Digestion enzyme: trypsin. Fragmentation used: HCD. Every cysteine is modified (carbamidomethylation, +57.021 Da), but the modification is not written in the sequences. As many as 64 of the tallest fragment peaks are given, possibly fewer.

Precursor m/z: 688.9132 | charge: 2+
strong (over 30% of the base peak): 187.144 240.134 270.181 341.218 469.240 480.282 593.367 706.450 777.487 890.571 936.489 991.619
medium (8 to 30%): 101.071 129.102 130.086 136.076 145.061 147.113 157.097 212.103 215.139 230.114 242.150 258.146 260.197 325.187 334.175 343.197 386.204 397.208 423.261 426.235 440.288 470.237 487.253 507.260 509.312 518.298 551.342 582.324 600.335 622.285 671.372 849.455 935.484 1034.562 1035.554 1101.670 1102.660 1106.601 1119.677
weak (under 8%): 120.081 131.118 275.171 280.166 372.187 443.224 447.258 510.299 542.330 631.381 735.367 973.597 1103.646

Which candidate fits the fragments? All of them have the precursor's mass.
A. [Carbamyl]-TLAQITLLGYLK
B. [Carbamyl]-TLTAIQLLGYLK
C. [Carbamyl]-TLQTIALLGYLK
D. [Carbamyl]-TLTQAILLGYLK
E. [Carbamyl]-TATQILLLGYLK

C.

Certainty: almost certain
Peak assignments:
m/z 147.113: y1
m/z 260.197: y2
m/z 423.261: y3
m/z 480.282: y4
m/z 593.367: y5
m/z 706.450: y6
m/z 777.487: y7
m/z 890.571: y8
m/z 991.619: y9
m/z 1119.677: y10
m/z 145.061: b1
m/z 258.146: b2
m/z 386.204: b3
m/z 487.253: b4
m/z 600.335: b5
m/z 671.372: b6
m/z 129.102: y1-H2O
m/z 130.086: y1-NH3
m/z 1101.670: y10-H2O
m/z 1102.660: y10-NH3
m/z 551.342: y10-H2O++
m/z 240.134: b2-H2O
m/z 469.240: b4-H2O
m/z 582.324: b5-H2O
m/z 187.144: int TI-CO
m/z 212.103: int QT-H2O
m/z 215.139: int TI
m/z 230.114: int QT
m/z 242.150: int LQ
m/z 325.187: int LQT-H2O
m/z 334.175: int LGY
m/z 343.197: int LQT
m/z 447.258: int LLGY
m/z 101.071: immonium Q
m/z 136.076: immonium Y